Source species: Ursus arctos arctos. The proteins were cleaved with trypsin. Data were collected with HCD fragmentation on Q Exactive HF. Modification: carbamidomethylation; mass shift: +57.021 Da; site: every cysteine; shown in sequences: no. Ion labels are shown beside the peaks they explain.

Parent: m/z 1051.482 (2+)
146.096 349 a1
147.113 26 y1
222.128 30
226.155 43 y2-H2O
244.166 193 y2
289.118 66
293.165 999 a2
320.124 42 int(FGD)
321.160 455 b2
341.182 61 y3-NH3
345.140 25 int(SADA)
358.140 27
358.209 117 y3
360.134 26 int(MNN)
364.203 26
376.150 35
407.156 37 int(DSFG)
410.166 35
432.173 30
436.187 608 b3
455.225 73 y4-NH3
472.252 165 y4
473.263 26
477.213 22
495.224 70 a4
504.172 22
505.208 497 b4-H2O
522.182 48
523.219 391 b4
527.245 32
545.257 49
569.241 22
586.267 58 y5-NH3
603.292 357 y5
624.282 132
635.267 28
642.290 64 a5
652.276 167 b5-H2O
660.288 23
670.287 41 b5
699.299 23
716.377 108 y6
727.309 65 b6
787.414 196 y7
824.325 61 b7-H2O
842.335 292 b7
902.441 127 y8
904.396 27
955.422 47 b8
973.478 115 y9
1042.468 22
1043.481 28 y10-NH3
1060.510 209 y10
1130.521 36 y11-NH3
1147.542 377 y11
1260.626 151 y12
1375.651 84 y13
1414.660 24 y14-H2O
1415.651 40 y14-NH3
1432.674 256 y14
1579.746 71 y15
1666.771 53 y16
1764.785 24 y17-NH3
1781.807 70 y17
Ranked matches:
#1 (+26.02)-FFDSFGDLSSADAIMNNPK | 0.85
#2 another sequence or form | 0.15
PTMs: an acetaldehyde adduct on the N-terminus
Theoretical neutral mass: 2100.9463 Da
Intensity explained: 91%
Bond coverage: 17 of 18
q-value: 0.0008
Precursor neutral mass: 2100.949 Da
Residues the ladder does not order: F1-F2